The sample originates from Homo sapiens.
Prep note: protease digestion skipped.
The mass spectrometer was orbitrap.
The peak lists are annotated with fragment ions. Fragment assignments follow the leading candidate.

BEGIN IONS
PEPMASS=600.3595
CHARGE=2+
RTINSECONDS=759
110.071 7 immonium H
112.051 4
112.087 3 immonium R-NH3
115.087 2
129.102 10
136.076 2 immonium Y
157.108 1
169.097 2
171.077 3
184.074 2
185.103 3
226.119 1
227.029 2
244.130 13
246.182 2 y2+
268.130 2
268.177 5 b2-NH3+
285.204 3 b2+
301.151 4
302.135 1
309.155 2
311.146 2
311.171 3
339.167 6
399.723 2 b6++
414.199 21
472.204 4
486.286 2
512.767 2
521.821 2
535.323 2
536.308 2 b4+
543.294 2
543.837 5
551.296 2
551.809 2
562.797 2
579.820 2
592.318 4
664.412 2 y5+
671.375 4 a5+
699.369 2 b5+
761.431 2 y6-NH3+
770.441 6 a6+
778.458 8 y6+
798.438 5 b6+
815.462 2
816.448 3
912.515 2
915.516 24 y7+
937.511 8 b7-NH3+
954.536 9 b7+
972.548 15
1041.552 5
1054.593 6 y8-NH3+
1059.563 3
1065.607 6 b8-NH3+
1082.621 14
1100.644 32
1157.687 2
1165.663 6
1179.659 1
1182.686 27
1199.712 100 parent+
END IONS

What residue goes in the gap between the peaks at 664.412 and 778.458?
Gap: 114.046 | Match: asparagine (N) | Residue mass: 114.043

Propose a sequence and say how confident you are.
KRHNYVRKV
Estimated probability: 99%

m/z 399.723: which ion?
The ion b6++ gives the peak at m/z 399.723; it corresponds to the first 6 residues (KRHNYV), charge 2+.

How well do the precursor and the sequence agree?
The calculated m/z comes out at 600.3596, for an error of -0.2 ppm.

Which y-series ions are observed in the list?
y2, y5, y6 and y7.

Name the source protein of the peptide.
Eukaryotic peptide chain release factor subunit 1 (ETF1, P62495), residues 197 to 205.